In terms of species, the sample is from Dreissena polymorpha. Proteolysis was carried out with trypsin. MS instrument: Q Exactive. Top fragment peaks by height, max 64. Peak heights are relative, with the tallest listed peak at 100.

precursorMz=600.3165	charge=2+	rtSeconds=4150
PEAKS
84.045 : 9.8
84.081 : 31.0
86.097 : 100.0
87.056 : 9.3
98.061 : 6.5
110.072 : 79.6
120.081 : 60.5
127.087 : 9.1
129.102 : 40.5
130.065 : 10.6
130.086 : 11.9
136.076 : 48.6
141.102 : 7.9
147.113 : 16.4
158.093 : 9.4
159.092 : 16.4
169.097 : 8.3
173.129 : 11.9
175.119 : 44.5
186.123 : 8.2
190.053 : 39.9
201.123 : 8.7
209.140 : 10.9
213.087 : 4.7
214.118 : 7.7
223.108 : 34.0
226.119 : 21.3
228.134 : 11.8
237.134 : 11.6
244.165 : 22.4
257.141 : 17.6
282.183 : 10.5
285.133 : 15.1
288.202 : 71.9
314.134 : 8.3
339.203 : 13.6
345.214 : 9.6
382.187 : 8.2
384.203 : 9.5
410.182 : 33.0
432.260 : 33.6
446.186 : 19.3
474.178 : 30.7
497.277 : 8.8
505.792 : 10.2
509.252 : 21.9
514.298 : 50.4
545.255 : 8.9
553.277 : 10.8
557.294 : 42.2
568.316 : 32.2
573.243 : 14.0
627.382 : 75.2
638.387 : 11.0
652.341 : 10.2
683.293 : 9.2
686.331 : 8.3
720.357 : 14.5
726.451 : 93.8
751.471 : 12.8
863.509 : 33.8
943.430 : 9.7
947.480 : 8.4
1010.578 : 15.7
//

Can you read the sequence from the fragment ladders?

A neutral mass of 1198.618 Da follows from the precursor at m/z 600.3165 with charge 2+.

y series (read from the C-terminus; start 19.018, water plus a proton):
y1 175.119: +156.101 = R
y2 288.202: +113.083 = L/I
y4 514.298: +226.096 = a gap (could be E + P, in either order)
y5 627.382: +113.084 = L/I
y6 726.451: +99.069 = V
y7 863.509: +137.058 = H
y8 1010.578: +147.069 = F
Subtracting the last y ion from MH+: 189.05 = M(+15.99) with the terminal +42.01

Here is the b series, read from the N-terminus and starting from a proton (1.007):
b1 190.053: +189.046 = M(+15.99) with the terminal +42.01
b3 474.178: +284.125 = a gap (could be F + H, in either order)
b4 573.243: +99.065 = V
b5 686.331: +113.088 = L/I

Reading, N- to C-terminus: (ac)-M(ox)FHVL<gap 226.096>LR (unresolved stretches are given as masses). Mass does not tell L from I, so L stands for either.

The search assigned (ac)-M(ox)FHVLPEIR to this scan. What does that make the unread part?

226.096 Da is PE, whose residues add up to 226.095.
The whole peptide comes to 1198.617 Da, against 1198.618 measured.

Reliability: 0.99
Assigned peaks: imm E-H2O = 84.05; imm L/I = 86.10; imm H = 110.07; imm F = 120.08; y1-NH3 = 158.09; y1 = 175.12; b1 = 190.05; HV-CO internal = 209.14; HV internal = 237.13; FH-CO internal = 257.14; FH internal = 285.13; y2 = 288.20; FHV internal = 384.20; b3-CH4SO = 410.18; y7++ = 432.26; a3 = 446.19; b3 = 474.18; y8++ = 505.79; b4-CH4SO = 509.25; y4 = 514.30; a4 = 545.26; p-CH4SO++ = 568.32; b4 = 573.24; y5 = 627.38; b5 = 686.33; y6 = 726.45; y7 = 863.51; y8 = 1010.58